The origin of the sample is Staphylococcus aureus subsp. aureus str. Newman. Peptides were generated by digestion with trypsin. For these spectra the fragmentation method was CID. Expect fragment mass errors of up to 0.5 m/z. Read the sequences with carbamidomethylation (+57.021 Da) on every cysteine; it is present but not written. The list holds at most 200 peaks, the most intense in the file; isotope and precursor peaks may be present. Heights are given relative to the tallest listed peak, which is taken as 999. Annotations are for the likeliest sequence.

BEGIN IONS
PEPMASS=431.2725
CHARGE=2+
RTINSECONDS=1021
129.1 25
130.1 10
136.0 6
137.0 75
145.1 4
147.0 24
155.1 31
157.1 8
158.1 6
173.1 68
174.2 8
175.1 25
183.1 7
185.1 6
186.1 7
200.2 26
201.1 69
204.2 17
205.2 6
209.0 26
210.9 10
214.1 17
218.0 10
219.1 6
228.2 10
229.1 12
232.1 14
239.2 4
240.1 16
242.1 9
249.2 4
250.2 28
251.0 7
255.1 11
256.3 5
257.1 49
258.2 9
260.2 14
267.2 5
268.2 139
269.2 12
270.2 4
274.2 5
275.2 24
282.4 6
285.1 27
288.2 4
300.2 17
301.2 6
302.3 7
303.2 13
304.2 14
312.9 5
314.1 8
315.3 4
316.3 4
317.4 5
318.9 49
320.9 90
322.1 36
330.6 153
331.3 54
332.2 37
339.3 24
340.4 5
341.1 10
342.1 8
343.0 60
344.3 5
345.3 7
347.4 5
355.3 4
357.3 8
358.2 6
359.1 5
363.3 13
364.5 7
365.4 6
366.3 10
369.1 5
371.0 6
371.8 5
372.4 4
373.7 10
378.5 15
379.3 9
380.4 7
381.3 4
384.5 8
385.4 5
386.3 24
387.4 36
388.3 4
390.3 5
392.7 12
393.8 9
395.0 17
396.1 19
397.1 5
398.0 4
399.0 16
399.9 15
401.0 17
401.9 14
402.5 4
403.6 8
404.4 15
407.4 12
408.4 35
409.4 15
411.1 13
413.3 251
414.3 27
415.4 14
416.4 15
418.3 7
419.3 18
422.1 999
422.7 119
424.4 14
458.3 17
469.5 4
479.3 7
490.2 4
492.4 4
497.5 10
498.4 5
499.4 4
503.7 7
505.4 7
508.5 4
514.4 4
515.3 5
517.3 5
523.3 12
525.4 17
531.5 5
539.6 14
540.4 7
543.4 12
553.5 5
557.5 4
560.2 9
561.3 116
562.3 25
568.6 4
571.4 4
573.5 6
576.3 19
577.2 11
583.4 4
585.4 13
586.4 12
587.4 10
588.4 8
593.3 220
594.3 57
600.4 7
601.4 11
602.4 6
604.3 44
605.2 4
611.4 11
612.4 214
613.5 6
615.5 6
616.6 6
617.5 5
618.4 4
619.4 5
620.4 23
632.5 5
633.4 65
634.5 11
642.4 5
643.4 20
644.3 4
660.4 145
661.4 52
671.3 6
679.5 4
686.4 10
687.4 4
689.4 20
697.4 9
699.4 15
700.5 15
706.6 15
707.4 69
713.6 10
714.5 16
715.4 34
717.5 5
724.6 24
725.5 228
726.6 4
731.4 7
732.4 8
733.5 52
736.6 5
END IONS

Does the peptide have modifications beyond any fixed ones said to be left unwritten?
Yes, modified as follows: a heavy SILAC label on K1 and a heavy SILAC label on K8.

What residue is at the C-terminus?
Residue: lysine (K).

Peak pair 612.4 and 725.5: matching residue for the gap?
The two peaks differ by 113.1; this matches leucine or isoleucine (L/I), residue mass 113.1.

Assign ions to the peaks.
y1 (155.1) | y2 (268.2) | y3 (339.3) | y6 (612.4) | y7 (725.5) | b7-H2O (689.4) | prec-H2O(2+) (422.1) | y6 13C (613.5) | y7 13C (726.6)

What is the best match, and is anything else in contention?
K[Label:13C(6)15N(2)]LSGEAIK[Label:13C(6)15N(2)]
Chance of being right: 0.99